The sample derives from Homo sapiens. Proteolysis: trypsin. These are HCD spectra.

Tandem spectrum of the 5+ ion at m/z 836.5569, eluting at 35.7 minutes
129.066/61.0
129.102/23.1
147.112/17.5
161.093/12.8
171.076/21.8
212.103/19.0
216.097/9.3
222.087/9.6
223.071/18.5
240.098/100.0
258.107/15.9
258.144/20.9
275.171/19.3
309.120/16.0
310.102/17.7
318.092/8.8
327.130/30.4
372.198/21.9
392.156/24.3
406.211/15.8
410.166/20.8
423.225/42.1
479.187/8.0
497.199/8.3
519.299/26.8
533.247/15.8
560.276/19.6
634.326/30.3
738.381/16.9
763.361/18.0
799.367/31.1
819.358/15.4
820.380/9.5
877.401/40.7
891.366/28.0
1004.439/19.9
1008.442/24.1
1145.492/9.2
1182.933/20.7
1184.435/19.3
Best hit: EQSTSQRPPATSQATKTDDC(cam)SAMGNHC(cam)SHMGGPQDFEK [0.60]
Measured neutral mass: 4177.748 Da
Labelled peaks:
129.066/61.0 <?>
129.102/23.1 <y1-H2O>
147.112/17.5 <y1>
161.093/12.8 <?>
171.076/21.8 <?>
212.103/19.0 <GGP internal>
216.097/9.3 <QS internal>
222.087/9.6 <?>
223.071/18.5 <?>
240.098/100.0 <b2-H2O>
258.107/15.9 <b2>
258.144/20.9 <y2-H2O>
275.171/19.3 <?>
309.120/16.0 <?>
310.102/17.7 <?>
318.092/8.8 <?>
327.130/30.4 <b3-H2O>
372.198/21.9 <SQR internal>
392.156/24.3 <?>
406.211/15.8 <?>
410.166/20.8 <?>
423.225/42.1 <y3>
479.187/8.0 <?>
497.199/8.3 <?>
519.299/26.8 <?>
533.247/15.8 <b10-NH3 2+>
560.276/19.6 <?>
634.326/30.3 <?>
738.381/16.9 <?>
763.361/18.0 <y6>
799.367/31.1 <b7-H2O>
819.358/15.4 <?>
820.380/9.5 <y7>
877.401/40.7 <y8>
891.366/28.0 <?>
1004.439/19.9 <?>
1008.442/24.1 <y9>
1145.492/9.2 <y10>
1182.933/20.7 <?>
1184.435/19.3 <?>